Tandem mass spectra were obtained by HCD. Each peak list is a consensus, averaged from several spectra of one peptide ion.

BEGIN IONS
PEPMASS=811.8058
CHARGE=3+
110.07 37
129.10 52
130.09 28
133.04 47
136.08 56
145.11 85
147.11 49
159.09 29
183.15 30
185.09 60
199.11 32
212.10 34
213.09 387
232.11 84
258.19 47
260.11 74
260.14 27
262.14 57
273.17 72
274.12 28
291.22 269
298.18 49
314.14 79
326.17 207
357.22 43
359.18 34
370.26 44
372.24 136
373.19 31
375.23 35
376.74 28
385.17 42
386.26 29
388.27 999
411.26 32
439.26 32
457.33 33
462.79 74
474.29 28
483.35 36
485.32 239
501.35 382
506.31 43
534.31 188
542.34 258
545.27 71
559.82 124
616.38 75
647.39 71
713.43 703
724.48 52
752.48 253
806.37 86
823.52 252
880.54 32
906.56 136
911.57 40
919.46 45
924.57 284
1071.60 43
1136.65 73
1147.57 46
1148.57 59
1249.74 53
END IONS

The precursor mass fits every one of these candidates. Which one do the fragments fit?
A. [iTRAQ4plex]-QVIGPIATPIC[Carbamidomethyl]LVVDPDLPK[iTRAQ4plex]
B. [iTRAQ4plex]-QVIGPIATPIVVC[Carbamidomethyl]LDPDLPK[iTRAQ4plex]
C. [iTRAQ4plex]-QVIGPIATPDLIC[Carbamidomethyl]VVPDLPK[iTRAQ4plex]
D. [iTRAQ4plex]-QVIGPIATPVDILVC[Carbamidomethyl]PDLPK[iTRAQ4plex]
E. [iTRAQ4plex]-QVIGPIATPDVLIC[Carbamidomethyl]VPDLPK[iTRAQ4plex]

Option C.

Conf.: 0.99
Fragment annotation: immonium C(cam) 133.04 | tag ion 145.11 | internal PD-28 185.09 | internal TP 199.11 | internal PD 213.09 | internal C[Carbamidomethyl]V-28 232.11 | internal C[Carbamidomethyl]V 260.11 | b1 273.17 | internal IC[Carbamidomethyl] 274.12 | y1 291.22 | internal TPD 314.14 | internal PDL 326.17 | y5^2 357.22 | internal C[Carbamidomethyl]VV 359.18 | y2-18 370.26 | b2 372.24 | internal IC[Carbamidomethyl]V 373.19 | internal ATPD 385.17 | y2 388.27 | internal PDLI 439.26 | a3 457.33 | y3-18 483.35 | b3 485.32 | y3 501.35 | b4 542.34 | y4 616.38 | y5 713.43 | a6 724.48 | b6 752.48 | b7 823.52 | b8-18 906.56 | y7 911.57 | b8 924.57 | y8 1071.60 | b10 1136.65 | b11 1249.74